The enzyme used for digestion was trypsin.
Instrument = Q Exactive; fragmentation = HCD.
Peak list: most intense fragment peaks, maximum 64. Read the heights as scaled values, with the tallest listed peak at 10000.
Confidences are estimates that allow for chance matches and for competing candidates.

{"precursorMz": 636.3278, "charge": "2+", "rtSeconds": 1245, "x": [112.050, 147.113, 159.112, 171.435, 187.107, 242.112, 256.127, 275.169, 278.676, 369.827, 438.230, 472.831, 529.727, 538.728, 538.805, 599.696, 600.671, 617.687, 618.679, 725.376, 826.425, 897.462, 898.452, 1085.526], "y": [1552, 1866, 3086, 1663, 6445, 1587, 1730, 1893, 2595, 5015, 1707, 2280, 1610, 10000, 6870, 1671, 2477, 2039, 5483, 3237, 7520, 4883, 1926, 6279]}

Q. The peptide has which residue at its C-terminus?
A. Lysine, written K.

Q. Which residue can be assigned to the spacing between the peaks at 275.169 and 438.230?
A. The distance between the peaks is 163.061, which fits the residue mass of tyrosine (Y), 163.063.

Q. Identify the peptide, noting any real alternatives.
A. VSSTATSSIYQK - high

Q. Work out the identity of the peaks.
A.
y1 +K	147.11
y2 +Q	275.17
y3 +Y	438.23
y6 +SSI	725.38
y7 +T	826.43
y8 +A	897.46
y10 +ST	1085.53
b2 +VS	187.11
b3-H2O	256.13
a2	159.11

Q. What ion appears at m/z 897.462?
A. The signal at m/z 897.462 is annotated y8: the last 8 residues (ATSSIYQK), charge 1+.

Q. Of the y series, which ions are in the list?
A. y1, y2, y3, y6, y7, y8 and y10.